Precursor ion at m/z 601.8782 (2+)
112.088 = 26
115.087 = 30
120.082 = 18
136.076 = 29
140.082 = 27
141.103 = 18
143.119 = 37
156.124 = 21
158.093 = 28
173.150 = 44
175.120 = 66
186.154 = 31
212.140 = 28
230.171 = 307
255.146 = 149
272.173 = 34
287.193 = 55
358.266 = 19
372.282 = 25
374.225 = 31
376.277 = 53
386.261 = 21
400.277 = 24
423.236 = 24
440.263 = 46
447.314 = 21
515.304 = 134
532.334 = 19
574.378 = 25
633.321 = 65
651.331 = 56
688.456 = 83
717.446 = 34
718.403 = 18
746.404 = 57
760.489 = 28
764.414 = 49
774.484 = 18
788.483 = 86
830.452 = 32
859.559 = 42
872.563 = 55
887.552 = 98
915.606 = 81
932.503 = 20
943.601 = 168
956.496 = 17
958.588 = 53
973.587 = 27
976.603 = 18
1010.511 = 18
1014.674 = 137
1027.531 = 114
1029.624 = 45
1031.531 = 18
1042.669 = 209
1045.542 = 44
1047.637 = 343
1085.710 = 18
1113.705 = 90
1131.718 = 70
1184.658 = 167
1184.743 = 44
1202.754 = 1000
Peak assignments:
* 688.456 = y5
* 287.193 = b1 +[TMT6plex]-G
* 400.277 = b2 +I
* 515.304 = b3 +D
* 872.563 = b4 +K[TMT6plex]
* 943.601 = b5 +A
* 1042.669 = b6 +V
* 1113.705 = b7 +A
* 372.282 = a2
* 915.606 = a5
* 1014.674 = a6
* 1085.710 = a7
* 1202.754 = precursor
* 230.171 = tag ion
Match: [TMT6plex]-GIDK[TMT6plex]AVAA
Probability correct: 99%
Elemental formula: C48[13C]8H97N11[15N]2O15; Theoretical neutral mass: 1201.7436 Da; Error: -1.5 ppm; Explained intensity: 50%; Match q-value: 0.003; Protein match: Chaperonin GroEL (groEL, Q0KDR7); Location: 119-126; Organism: Cupriavidus necator; Observed mass: 1201.742 Da; Order not shown by the fragments: none

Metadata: The origin of the sample is Cupriavidus necator H16. Peptides were generated by digestion with trypsin. Acquisition instrument: Q Exactive. Note that fragments of known charge are reported as if singly charged.